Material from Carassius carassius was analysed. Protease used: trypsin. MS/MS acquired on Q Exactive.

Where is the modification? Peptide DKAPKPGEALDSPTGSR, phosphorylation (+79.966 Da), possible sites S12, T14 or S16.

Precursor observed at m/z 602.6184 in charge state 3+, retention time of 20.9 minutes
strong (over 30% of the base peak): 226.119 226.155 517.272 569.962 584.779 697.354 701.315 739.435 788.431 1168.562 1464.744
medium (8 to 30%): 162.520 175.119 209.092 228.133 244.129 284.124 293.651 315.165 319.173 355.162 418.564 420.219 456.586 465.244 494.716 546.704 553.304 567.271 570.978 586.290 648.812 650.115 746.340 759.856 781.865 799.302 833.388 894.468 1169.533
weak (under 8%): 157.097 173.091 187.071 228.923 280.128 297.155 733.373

The fragment evidence, y4 at 420.219 and y5 at 517.272, agrees with S12 but not with T14. There is a fit between y3 at 319.173, y4 at 420.219 and y5 at 517.272 and S12, and none between y3 at 319.173, y4 at 420.219 and y5 at 517.272 and S16. S12 bears the modification, and the peptide is DKAPKPGEALDS(ph)PTGSR.

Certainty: 99%
Assignments:
175.119: y1
319.173: y3
420.219: y4
517.272: y5
799.302: y7
746.340: y14^2
781.865: y15^2
244.129: b2
315.165: b3
894.468: b9
586.290: y6-H3PO4
293.651: y6-H3PO4^2
701.315: y7-H3PO4
1168.562: y12-H3PO4
584.779: y12-H3PO4^2
697.354: y14-H3PO4^2
1464.744: y15-H3PO4
226.119: b2-H2O
297.155: b3-H2O
569.962: p-H3PO4^3
187.071: int GE
226.155: int PK
284.124: int PGE
355.162: int PGEA